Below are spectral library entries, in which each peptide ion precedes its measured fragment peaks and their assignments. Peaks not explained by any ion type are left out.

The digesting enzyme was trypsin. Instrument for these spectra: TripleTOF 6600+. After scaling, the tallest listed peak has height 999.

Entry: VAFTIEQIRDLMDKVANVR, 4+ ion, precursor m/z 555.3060
120.079; 307 Imm-F
143.116; 768 a2
171.109; 692 b2
459.265; 307 y4
558.325; 307 y5
600.671; 461 y15+++
658.870; 158 y11++
707.044; 307 y18+++
843.954; 307 y14++
900.496; 230 y15++
932.492; 154 y8
951.018; 154 y16++
1399.712; 69 b12-H2O
1557.875; 154 y13
1901.029; 804 y16
2048.080; 999 y17
Confidence: 0.99

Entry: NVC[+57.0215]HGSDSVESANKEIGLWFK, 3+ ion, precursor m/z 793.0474
120.082; 200 Imm-F
133.042; 200 Imm-C(cam)
159.092; 300 Imm-W
214.119; 300 b2
294.186; 436 y2
480.257; 200 y3
577.726; 200 b11-H2O++
646.846; 300 y11++
722.008; 400 y19+++
763.450; 500 y6
787.359; 400 precursor-NH3+++
807.854; 200 b15++
892.491; 300 y7
905.452; 300 y16++
933.980; 400 y17++
949.429; 300 b18++
956.385; 300 b9
1002.502; 500 y18++
1082.514; 999 y19++
1357.531; 212 b13
Confidence: 0.99

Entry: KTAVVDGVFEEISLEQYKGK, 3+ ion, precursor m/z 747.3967
120.081; 250 Imm-F
129.103; 999 y1-H2O
147.113; 250 y1
499.320; 250 b5
752.399; 658 y6
770.447; 750 b8
917.506; 375 b9
952.514; 875 y8
970.495; 250 y17++
1006.012; 250 y18++
1065.579; 250 y9
1175.606; 500 b11
1194.627; 375 y10
1358.698; 250 b13-NH3
1470.747; 625 y12
2112.083; 250 y19
Confidence: 0.99